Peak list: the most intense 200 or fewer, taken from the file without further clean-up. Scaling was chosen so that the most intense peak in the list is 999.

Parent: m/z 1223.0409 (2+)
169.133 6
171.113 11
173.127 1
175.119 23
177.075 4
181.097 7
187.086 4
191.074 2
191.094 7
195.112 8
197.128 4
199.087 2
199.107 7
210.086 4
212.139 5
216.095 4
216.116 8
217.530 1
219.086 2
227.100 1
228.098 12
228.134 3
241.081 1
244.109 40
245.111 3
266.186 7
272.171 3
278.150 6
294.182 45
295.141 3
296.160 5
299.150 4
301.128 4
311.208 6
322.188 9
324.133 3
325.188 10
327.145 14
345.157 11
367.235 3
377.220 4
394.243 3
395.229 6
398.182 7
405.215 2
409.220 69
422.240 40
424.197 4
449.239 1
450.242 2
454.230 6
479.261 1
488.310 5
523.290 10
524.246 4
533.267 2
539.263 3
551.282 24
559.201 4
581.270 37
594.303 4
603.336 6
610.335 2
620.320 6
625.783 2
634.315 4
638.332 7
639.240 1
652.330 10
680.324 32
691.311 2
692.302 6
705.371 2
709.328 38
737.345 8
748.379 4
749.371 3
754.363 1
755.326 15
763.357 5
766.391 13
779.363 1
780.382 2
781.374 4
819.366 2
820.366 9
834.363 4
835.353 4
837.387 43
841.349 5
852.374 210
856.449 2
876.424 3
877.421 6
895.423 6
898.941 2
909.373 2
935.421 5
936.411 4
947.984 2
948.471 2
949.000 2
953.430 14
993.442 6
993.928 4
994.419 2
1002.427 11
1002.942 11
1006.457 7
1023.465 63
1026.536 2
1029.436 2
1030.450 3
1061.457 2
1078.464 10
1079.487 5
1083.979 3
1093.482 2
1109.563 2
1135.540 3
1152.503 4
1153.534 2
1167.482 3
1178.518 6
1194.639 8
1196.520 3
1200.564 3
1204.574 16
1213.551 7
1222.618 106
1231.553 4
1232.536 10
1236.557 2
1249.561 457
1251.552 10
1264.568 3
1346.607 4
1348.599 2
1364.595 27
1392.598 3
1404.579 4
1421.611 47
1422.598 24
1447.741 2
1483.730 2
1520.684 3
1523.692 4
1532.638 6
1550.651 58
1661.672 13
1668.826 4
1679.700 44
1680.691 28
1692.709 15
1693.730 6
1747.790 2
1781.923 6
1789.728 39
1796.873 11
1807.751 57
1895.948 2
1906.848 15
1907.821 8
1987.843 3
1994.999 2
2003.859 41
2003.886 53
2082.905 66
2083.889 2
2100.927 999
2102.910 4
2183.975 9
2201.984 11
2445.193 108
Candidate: GWTPPVQEEGDPEWQQGDSFR
Confidence: 99%
Modifications: none
Chemical formula: C108H149N29O37
Calculated monoisotopic mass: 2444.0669 Da
Matched intensity: 73%
Bond coverage: 19 of 20
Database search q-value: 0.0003
Organism: Streptomyces rimosus
Precursor neutral mass: 2444.067 Da
Order not shown by the fragments: G1-W2
Interpreted peaks:
- 169.133: internal-PV-CO
- 171.113: internal-TP-CO
- 175.119: y1
- 181.097: internal-TP-H2O
- 195.112: internal-PP
- 197.128: internal-PV
- 199.107: internal-TP
- 216.116: a2
- 228.134: internal-VQ
- 244.109: b2
- 245.111: b2 iso1
- 278.150: internal-TPP-H2O
- 294.182: internal-PPV
- 296.160: internal-TPP
- 322.188: y2
- 325.188: internal-PVQ
- 327.145: b3-H2O
- 345.157: b3
- 395.229: internal-TPPV
- 409.220: y3
- 422.240: internal-PPVQ
- 424.197: b4-H2O
- 454.230: internal-PVQE
- 524.246: y4
- 539.263: b5
- 551.282: internal-PPVQE
- 581.270: y5
- 610.335: a6
- 620.320: b6-H2O
- 638.332: b6
- 680.324: internal-PPVQEE
- 691.311: y6-H2O
- 692.302: y6-NH3
- 709.328: y6
- 748.379: b7-H2O
- 749.371: b7-NH3
- 766.391: b7
- 820.366: y7-NH3
- 837.387: y7
- 877.421: b8-H2O
- 993.442: y17-H2O++
- 993.928: y17-NH3++
- 1006.457: b9-H2O
- 1023.465: y8
- 1152.503: y9
- 1178.518: b11-H2O
- 1196.520: b11
- 1231.553: y10-H2O
- 1232.536: y10-NH3
- 1249.561: y10
- 1364.595: y11
- 1404.579: y12-NH3
- 1421.611: y12
- 1532.638: y13-H2O
- 1550.651: y13
- 1661.672: y14-H2O
- 1679.700: y14
- 1680.691: y14 iso1
- 1789.728: y15-H2O
- 1807.751: y15
- 2003.886: y17
- 2082.905: y18-H2O
- 2100.927: y18
- 2183.975: y19-H2O
- 2201.984: y19

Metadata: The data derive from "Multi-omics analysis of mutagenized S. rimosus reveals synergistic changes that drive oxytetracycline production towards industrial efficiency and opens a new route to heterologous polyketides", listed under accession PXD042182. The sample was taken from Streptomyces rimosus subsp. rimosus. Sample details: material: cells. For digestion, trypsin was used. These spectra were measured on Q Exactive HF. Note that fragments of known charge are reported as if singly charged.